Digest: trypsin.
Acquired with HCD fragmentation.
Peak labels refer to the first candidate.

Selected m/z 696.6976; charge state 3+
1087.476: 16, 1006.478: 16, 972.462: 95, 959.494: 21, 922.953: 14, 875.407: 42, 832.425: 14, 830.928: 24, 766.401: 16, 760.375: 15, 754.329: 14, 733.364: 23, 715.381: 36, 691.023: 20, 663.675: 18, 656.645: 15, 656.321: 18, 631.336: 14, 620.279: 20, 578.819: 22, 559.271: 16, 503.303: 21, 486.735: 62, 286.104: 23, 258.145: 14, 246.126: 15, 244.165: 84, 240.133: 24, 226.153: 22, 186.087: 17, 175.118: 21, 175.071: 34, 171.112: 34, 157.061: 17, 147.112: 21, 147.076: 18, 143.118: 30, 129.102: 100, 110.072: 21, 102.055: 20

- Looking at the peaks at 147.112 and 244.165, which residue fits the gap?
  The gap is 97.053, which matches proline (P), residue mass 97.053.

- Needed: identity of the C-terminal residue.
  The residue is lysine (K).

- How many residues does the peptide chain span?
  18 amino acid residues.

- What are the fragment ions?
  147.112 → y1+
244.165 → y2+
503.303 → y4+
715.381 → y6+
875.407 → y7+
559.271 → y9++
766.401 → y13++
830.928 → y14++
959.494 → y16++
663.675 → y17+++
171.112 → b2+
922.953 → b16++
129.102 → y1-H2O+
226.153 → y2-H2O+
143.118 → a2+
691.023 → parent-NH3+++
102.055 → imm(E)

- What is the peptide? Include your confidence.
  {"VAEKETLSLNKC(+57.02)PDKMPK": "99%"}